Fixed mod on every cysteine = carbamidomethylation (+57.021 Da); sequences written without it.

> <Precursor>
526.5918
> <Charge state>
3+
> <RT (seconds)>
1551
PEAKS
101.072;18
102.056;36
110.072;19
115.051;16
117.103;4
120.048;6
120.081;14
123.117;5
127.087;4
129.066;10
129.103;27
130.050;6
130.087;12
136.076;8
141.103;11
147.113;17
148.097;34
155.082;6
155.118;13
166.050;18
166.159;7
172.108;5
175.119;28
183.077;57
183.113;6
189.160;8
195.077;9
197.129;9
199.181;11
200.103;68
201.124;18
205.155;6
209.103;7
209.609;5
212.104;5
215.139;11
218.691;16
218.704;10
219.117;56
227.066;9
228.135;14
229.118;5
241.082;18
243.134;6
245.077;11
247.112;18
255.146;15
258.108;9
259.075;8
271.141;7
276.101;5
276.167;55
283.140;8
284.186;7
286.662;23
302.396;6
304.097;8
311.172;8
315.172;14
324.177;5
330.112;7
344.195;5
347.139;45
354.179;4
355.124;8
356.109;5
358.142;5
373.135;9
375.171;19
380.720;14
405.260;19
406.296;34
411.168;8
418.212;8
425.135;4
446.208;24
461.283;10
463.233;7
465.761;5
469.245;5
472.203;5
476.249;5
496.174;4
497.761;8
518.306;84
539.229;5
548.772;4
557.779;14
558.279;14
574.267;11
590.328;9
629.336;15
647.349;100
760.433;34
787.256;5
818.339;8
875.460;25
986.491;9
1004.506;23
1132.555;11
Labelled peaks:
immonium Q 101.072
immonium E 102.056
a2 172.108
y1 175.119
b2-NH3 183.077
b2 200.103
DL-CO internal 201.124
LE-CO internal 215.139
M(+15.99)V-CO internal 219.117
ED-H2O internal 227.066
VQ internal 228.135
DL internal 229.118
LE internal 243.134
ED internal 245.077
M(+15.99)V internal 247.112
QE internal 258.108
QM(+15.99) internal 276.101
y2 276.167
b3-CH4SO 283.140
y4-H2O++ 315.172
y4++ 324.177
b3-NH3 330.112
K(+114.04)T internal 344.195
b3 347.139
QED-H2O internal 355.124
QED internal 373.135
QM(+15.99)V internal 375.171
y5++ 380.720
a4 418.212
b4 446.208
VQED internal 472.203
y3 518.306
y8-H2O++ 557.779
y8-H2O++ M+1 558.279
b5 574.267
y4-H2O 629.336
y4 647.349
y5 760.433
b7 818.339
y6 875.460
y7-H2O 986.491
y7 1004.506
y8 1132.555
Proposed peptide: AQM(+15.99)VQEDLEK(+114.04)TR (prob. 99%)
Modifications: oxidation on M3 and a diglycine remnant of ubiquitin on K10
Chemical formula: C63H108N20O25S
Precursor error: +1.3 ppm
Share of listed intensity explained: 62%
Source protein: Moesin (MSN, P26038)
Residues: 449-460
Organism: Homo sapiens

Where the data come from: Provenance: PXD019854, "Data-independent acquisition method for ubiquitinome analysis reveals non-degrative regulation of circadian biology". organism=Homo sapiens. Conditions of this sample: strain: U2OS; material: cells; treatment: MG132 (proteasome inhibitor); dose: 10 µM; time: 4 h; medium: DMEM with 10% fetal bovine serum; extract: diGly (K-ε-GG) antibody enrichment; fraction: pool P2. Protease used: trypsin. Acquired on Q Exactive with HCD.